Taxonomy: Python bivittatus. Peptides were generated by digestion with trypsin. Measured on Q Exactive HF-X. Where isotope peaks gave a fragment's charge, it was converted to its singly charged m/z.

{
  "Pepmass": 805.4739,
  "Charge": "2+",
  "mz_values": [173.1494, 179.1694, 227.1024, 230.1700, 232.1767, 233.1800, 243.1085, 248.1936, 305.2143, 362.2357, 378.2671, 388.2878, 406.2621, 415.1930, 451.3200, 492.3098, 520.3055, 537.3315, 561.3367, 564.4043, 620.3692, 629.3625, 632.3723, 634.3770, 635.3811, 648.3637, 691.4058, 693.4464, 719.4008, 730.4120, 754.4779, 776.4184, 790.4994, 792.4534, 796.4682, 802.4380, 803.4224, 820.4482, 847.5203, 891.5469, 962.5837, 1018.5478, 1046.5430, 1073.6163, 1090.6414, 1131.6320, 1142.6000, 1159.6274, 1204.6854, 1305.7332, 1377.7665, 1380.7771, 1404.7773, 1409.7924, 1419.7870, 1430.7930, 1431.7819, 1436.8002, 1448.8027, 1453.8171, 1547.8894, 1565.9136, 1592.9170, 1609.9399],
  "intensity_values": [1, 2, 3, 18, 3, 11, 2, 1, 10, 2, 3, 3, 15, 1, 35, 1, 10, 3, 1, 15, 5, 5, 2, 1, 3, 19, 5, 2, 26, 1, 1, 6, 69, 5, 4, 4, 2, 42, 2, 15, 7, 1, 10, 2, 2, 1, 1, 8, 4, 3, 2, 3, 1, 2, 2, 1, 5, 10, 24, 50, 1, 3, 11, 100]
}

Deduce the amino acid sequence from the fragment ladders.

Neutral precursor mass: 1608.933 Da, from m/z 805.4739 at charge 2+.

Reading from the C-terminal end, the y series starts at water plus a proton (19.018):
y1 451.3200: +432.3022 = K(+304.21)
y2 564.4043: +113.0843 = L/I
y3 693.4464: +129.0421 = E
y4 790.4994: +97.0530 = P
y5 891.5469: +101.0475 = T
y6 962.5837: +71.0368 = A
y7 1090.6414: +128.0577 = Q
y8 1204.6854: +114.0440 = N
From: last y ion; to: whole peptide (MH+); difference: 405.26 = T with the terminal +304.21

From the N-terminus, the b series, with one proton (1.007) as its origin:
b1 406.2621: +405.2548 = T with the terminal +304.21
b2 520.3055: +114.0434 = N
b3 648.3637: +128.0582 = Q
b4 719.4008: +71.0371 = A
b5 820.4482: +101.0474 = T
b7 1046.5430: +226.0948 = a gap that may be E + P (this step gives no order)
b8 1159.6274: +113.0844 = L/I
Mass difference, last b ion to MH+ minus H2O: 432.30 = K(+304.21)

Spectrum assigned to [TMTpro]-TNQATPEIK[TMTpro] (calc. 1608.933 Da). The steps do not tell L from I, so the letters chosen there are not shown by the ladders.

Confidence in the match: secure
Matched peaks: 451.32 = y1 | 564.40 = y2 | 693.45 = y3 | 790.50 = y4 | 891.55 = y5 | 962.58 = y6 | 1090.64 = y7 | 1204.69 = y8 | 406.26 = b1 | 520.31 = b2 | 648.36 = b3 | 719.40 = b4 | 820.45 = b5 | 1046.54 = b7 | 1159.63 = b8 | 1073.62 = y7-NH3 | 802.44 = b5-H2O | 803.42 = b5-NH3 | 1142.60 = b8-NH3 | 378.27 = a1 | 492.31 = a2 | 620.37 = a3 | 691.41 = a4 | 792.45 = a5 | 1018.55 = a7 | 1131.63 = a8 | 796.47 = precursor-H2O^2 | 1609.94 = precursor | 227.10 = PE internal | 243.11 = NQ internal | 415.19 = NQAT internal | 305.21 = intact tag